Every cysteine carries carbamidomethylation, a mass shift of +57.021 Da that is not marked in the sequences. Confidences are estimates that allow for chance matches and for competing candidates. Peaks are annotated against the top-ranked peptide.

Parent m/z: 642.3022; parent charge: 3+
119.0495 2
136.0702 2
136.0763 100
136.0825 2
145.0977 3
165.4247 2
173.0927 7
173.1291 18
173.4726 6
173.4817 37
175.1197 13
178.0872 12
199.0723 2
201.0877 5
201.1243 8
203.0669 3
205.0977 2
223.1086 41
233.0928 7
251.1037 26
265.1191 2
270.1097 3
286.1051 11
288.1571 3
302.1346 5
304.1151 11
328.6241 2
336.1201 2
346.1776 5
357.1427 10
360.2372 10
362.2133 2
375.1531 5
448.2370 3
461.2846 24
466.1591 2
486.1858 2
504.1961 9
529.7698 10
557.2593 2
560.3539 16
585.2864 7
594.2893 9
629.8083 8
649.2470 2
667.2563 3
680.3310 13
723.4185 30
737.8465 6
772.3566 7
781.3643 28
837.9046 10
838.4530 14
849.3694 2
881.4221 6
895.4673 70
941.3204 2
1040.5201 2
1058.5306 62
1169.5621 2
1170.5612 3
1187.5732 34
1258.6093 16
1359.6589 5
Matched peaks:
136.08  immonium Y
145.10  TA-CO internal
173.09  TA internal
173.13  SI-CO internal
175.12  y1
201.09  AE internal
201.12  SI internal
203.07  SD internal
223.11  a2
233.09  b2-H2O
251.10  b2
286.11  SDT-H2O internal
288.16  SIS internal
302.13  TAE internal
304.12  SDT internal
336.12  YGD internal
346.18  b3-H2O
360.24  y3
362.21  y6²⁺
375.15  SDTA internal
448.24  y8²⁺
461.28  y4
529.77  y9²⁺
560.35  y5
585.29  y10-H2O²⁺
594.29  y10²⁺
629.81  y11²⁺
680.33  y12²⁺
723.42  y6
737.85  y13²⁺
772.36  y14-H2O²⁺
781.36  y14²⁺
837.90  y15²⁺
838.45  y7
849.37  b8-H2O
881.42  y16²⁺
895.47  y8
1040.52  y9-H2O
1058.53  y9
1169.56  y10-H2O
1170.56  y10-H2O isotope
1187.57  y10
1258.61  y11
1359.66  y12
Peptide: YSISDTAEYGDYVTGKR (near certain, 99%)
Mods: none
Calculated mass: 1923.8850 Da
Precursor error: -0.1 ppm
Explained intensity: 87%
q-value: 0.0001
Neutral mass: 1923.885 Da
Order taken from the database: G15-K16

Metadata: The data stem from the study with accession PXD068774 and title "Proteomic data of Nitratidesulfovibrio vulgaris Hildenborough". The sample was sourced from Nitratidesulfovibrio vulgaris str. Hildenborough. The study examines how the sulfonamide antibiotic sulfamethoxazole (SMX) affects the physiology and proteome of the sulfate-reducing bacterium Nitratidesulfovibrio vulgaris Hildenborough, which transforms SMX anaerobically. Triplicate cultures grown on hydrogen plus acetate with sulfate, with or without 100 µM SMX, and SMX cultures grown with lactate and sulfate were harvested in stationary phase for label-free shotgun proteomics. Proteins were proteolysed with trypsin. Fragmentation: HCD; instrument: Orbitrap Fusion.